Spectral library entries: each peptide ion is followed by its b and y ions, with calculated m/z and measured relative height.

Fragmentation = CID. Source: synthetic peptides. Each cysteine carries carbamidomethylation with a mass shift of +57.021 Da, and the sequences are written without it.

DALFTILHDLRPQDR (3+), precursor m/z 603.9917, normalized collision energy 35
175.119	1	y1
187.071	3	b2
300.155	10	b3
392.725	51	y6++
447.224	3	b4
450.238	4	y7++
515.257	4	y4
518.768	9	y8++
548.271	3	b5
575.310	13	y9++
631.852	25	y10++
648.359	3	b11++
661.356	1	b6
682.376	79	y11++
755.910	100	y12++
774.440	1	b7
784.442	3	y6
812.452	22	y13++
818.428	11	b14++
911.499	2	b8
1026.526	18	b9

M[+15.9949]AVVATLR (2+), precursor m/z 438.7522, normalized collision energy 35
219.080	33	b2
288.203	2	y2
318.148	56	b3
389.251	11	y3
417.217	14	b4
460.288	30	y4
488.254	3	b5
559.356	100	y5
658.425	34	y6
729.462	3	y7

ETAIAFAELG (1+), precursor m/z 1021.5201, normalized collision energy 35
486.256	2	b5
536.271	2	y5
607.309	3	y6
633.324	6	b6
704.361	9	b7
720.393	6	y7
833.404	51	b8
946.488	100	b9

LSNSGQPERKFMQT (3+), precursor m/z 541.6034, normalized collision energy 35
201.123	5	b2
402.198	2	b4
518.766	4	y8++
611.306	8	y10++
654.328	11	y5
688.343	1	b12++
711.843	100	y12++
752.372	5	b13++
755.359	40	y13++

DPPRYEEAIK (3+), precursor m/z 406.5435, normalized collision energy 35
213.087	6	b2
454.745	3	y7++
460.277	1	y4
503.272	100	y8++
551.798	2	y9++

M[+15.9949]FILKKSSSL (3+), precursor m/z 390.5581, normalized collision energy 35
132.102	18	y1
261.150	9	y5++
295.111	5	b2
325.198	32	y6++
381.740	100	y7++
408.195	5	b3
438.282	27	y8++
511.816	27	y9++
519.786	41	b9++
521.293	18	y5
649.388	14	y6

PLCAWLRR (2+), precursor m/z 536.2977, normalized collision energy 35
175.119	38	y1
211.144	26	b2
331.220	5	y2
351.214	7	y5++
371.175	29	b3
431.229	55	y6++
442.212	17	b4
444.304	7	y3
449.242	14	b7++
487.771	29	y7++
628.291	10	b5
630.383	12	y4
701.421	17	y5
741.375	10	b6
861.451	14	y6
897.476	100	b7

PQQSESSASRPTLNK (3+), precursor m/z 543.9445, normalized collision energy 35
226.119	23	b2
261.156	3	y2
354.177	8	b3
441.209	3	b4
443.759	3	y8++
475.287	2	y4
487.275	14	y9++
529.747	8	b10++
530.791	14	y10++
570.252	2	b5
572.340	6	y5
578.273	1	b11++
595.312	5	y11++
628.797	2	b12++
638.828	41	y12++
657.284	4	b6
685.339	14	b13++
702.857	100	y13++
728.441	4	y6
742.360	18	b14++
744.316	3	b7
766.887	20	y14++
815.473	3	y7
886.510	1	y8
1058.486	1	b10
1060.575	2	y10